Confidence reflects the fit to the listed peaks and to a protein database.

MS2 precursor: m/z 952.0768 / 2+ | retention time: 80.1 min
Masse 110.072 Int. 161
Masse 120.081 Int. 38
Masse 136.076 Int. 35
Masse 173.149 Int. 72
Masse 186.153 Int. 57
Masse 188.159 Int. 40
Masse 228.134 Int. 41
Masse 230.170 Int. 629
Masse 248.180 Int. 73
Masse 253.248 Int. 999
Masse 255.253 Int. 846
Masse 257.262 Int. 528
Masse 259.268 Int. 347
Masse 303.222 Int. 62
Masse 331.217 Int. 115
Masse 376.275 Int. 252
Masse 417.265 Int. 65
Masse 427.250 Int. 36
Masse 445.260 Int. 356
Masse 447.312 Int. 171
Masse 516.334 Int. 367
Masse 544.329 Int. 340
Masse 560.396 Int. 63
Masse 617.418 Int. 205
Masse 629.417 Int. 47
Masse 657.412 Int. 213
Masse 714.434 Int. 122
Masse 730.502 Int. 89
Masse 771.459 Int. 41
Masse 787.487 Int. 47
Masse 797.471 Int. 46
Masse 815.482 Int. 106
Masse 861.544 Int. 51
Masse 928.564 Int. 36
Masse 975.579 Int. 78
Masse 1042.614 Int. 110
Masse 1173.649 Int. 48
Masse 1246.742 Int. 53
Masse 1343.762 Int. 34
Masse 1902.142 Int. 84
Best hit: (+229.16)-TNVIGTLNMLGLAK(+229.16) - confident, 99%
Mass error: +0.7 ppm
Share of listed intensity explained: 53%
Bonds covered: 13 of 13
Observed mass: 1902.139 Da
Order not shown by the fragments: none
Peak identities: 228.13 (int LN), 230.17 (cleaved tag), 303.22 (a1), 331.22 (b1), 376.28 (y1), 417.27 (a2), 427.25 (b2-H2O), 445.26 (b2), 447.31 (y2), 516.33 (a3), 544.33 (b3), 560.40 (y3), 617.42 (y4), 629.42 (a4), 657.41 (b4), 714.43 (b5), 730.50 (y5), 787.49 (a6), 797.47 (b6-H2O), 815.48 (b6), 861.54 (y6), 928.56 (b7), 975.58 (y7), 1042.61 (b8), 1173.65 (b9), 1246.74 (y10), 1343.76 (b11)

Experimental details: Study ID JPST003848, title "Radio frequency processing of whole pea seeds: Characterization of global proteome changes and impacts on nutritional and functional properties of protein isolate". Organism: Lathyrus oleraceus subsp. oleraceus. Recorded for this sample: material: seed protein isolate. Digestion protease: trypsin. The instrument in this experiment was Q Exactive.